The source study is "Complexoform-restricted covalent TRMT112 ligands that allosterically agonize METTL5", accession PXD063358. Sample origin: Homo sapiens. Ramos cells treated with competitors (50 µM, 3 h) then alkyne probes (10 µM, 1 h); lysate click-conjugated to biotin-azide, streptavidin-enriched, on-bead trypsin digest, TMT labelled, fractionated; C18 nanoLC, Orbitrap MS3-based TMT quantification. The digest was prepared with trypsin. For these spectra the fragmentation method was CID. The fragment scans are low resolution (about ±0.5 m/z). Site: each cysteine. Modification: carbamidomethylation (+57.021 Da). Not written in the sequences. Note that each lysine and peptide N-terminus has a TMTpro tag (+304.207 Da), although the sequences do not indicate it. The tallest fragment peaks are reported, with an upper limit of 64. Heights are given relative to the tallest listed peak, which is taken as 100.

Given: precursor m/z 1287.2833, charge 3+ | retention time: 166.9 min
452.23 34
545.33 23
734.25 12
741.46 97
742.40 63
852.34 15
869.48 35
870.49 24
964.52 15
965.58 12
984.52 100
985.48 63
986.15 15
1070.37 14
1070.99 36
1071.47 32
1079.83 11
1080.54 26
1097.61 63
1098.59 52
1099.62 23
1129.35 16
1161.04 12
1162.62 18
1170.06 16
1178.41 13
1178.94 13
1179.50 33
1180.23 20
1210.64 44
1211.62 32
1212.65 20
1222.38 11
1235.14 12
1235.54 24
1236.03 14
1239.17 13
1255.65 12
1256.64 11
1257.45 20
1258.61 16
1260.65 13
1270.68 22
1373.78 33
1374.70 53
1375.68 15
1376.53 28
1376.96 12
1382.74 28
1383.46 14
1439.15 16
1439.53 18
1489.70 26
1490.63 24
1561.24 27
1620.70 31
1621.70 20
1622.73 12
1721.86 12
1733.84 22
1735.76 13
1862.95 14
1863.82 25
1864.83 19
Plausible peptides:
- M(ox)PGQTEDPAELMLENYDTMYLLDQPVLEQR (confident, 98%)
Elemental formula: C161[13C]7H264N38[15N]2O57S3
Calculated mass: 3858.8327 Da
Error: -1.2 ppm
Cleavages seen: 17 of 29
Protein: Ribosomal biogenesis protein LAS1L (LAS1L, Q9Y4W2)
Protein positions: 655-684
Order taken from the database: P2-Q4, T5-E6, D7-E10, N15-Y16, D17-T18, P25-V26, L27-R30
Labelled peaks: 452.23 b1+, 545.33 y4+, 734.25 b4+, 741.46 y6+, 869.48 y7+, 870.49 y7+ M+1, 964.52 b6+, 984.52 y8+, 985.48 y8+ M+1, 1070.99 b16++, 1080.54 y9-NH3+, 1097.61 y9+, 1098.59 y9+ M+1, 1178.41 b18++, 1210.64 y10+, 1211.62 y10+ M+1, 1235.14 b19-H2O++, 1373.78 y11+, 1376.53 b10+, 1439.15 b22++, 1489.70 b11+, 1490.63 b11+ M+1, 1620.70 b12+, 1621.70 b12+ M+1, 1733.84 b13+, 1862.95 b14+